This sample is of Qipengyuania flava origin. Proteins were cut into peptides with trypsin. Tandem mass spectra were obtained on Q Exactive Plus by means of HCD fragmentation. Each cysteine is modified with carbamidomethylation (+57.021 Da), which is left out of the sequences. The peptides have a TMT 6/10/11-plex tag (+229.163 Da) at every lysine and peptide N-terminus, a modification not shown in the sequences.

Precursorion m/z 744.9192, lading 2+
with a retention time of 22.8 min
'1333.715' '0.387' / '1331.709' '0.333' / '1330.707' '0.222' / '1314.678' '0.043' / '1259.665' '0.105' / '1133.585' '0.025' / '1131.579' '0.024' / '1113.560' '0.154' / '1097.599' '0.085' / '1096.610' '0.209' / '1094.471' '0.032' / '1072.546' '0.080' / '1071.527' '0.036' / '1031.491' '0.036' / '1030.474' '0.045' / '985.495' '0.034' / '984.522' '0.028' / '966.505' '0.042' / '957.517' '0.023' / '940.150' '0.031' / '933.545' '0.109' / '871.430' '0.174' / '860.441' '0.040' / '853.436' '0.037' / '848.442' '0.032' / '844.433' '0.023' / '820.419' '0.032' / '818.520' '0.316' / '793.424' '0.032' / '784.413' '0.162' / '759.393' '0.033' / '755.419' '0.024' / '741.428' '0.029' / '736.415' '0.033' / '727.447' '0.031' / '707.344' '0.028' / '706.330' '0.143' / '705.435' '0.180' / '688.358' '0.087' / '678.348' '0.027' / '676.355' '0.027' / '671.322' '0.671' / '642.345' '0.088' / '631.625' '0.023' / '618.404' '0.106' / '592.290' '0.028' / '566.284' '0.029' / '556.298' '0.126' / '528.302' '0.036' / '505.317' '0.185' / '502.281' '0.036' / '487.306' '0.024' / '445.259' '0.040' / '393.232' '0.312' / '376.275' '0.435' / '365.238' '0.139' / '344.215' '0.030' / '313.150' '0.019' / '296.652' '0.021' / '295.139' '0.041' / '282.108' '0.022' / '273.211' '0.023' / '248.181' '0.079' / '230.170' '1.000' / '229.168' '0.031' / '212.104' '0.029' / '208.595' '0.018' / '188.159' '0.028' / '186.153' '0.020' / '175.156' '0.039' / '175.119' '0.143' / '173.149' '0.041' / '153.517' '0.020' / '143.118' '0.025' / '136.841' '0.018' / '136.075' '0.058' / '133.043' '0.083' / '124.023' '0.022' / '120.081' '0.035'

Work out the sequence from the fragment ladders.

The precursor ion at m/z 744.9192 carries charge 2+, so its neutral mass is 1487.824 Da.

With water plus a proton (19.018) as the starting point, the y ladder from the C-terminus reads:
y1 376.275: +357.257 = K(+229.16)
y2 505.317: +129.042 = E
y3 618.404: +113.087 = L/I
y4 705.435: +87.031 = S
y5 818.520: +113.085 = L/I
y6 933.545: +115.025 = D
y7 1096.610: +163.065 = Y
From the last y ion to the intact peptide (MH+): 392.22 = Y with the terminal +229.16

Start at 1.007 (a proton) and follow the b series from the N-terminus:
b1 393.232: +392.225 = Y with the terminal +229.16
b2 556.298: +163.066 = Y
b3 671.322: +115.024 = D
b4 784.413: +113.091 = L/I
b5 871.430: +87.017 = S
b6 984.522: +113.092 = L/I
b7 1113.560: +129.038 = E
From: last b ion; to: whole peptide (MH+ - H2O); difference: 357.26 = K(+229.16)

The peptide that matches is YYDLSIEK, with a calculated mass of 1487.828 Da. Caveat: nothing in these steps tells L from I.

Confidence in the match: confident
Labelled peaks:
136.075	immonium Y
230.170	intact tag
344.215	y4-H2O++
365.238	a1
376.275	y1
393.232	b1
487.306	y2-H2O
505.317	y2
528.302	a2
556.298	b2
618.404	y3
671.322	b3
705.435	y4
736.415	p-NH3++
784.413	b4
818.520	y5
853.436	b5-H2O
871.430	b5
933.545	y6
966.505	b6-H2O
984.522	b6
1096.610	y7
1113.560	b7